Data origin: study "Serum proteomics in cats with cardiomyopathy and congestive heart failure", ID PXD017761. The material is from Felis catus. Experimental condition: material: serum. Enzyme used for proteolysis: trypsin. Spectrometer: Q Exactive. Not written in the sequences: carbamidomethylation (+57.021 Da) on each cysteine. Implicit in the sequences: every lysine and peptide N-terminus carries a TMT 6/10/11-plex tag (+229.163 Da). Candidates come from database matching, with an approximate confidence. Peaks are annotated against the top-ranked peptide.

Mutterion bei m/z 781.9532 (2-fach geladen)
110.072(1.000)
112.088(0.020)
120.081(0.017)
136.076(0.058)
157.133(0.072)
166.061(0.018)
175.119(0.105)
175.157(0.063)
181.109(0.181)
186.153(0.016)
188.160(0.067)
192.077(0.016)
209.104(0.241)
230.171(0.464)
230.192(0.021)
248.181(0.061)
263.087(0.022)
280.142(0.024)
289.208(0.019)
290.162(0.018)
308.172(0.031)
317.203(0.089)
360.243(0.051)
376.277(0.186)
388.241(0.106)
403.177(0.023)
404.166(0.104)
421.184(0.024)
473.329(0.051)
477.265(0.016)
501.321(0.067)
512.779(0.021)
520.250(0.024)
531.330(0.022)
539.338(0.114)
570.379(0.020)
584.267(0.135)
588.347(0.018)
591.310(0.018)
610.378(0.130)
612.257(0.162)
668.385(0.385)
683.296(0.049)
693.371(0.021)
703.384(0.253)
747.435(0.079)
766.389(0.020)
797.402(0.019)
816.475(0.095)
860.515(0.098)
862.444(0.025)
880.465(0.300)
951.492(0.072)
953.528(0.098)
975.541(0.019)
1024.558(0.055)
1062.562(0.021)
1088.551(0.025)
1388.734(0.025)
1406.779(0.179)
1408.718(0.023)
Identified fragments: 376.277 [y1 +K], 539.338 [y2 +Y], 610.378 [y3 +A], 747.435 [y4 +H], 860.515 [y5 +L], 975.541 [y6 +D], 1062.562 [y7 +S], 317.203 [b1 +S], 388.241 [b2 +A], 501.321 [b3 +L], 588.347 [b4 +S], 703.384 [b5 +D], 816.475 [b6 +L], 953.528 [b7 +H], 477.265 [b7^2], 1024.558 [b8 +A], 512.779 [b8^2], 289.208 [a1], 360.243 [a2], 473.329 [a3], 181.109 [int. HA-CO], 209.104 [int. HA], 110.072 [immonium H], 136.076 [immonium Y], 230.171 [tag ion]
Potential peptides: {"SALSDLHAYK": 0.99}
Calculated monoisotopic mass: 1561.8870 Da | Precursor error: +3.1 ppm | Explained intensity: 61% | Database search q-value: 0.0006 | Residues whose order the peaks leave open: none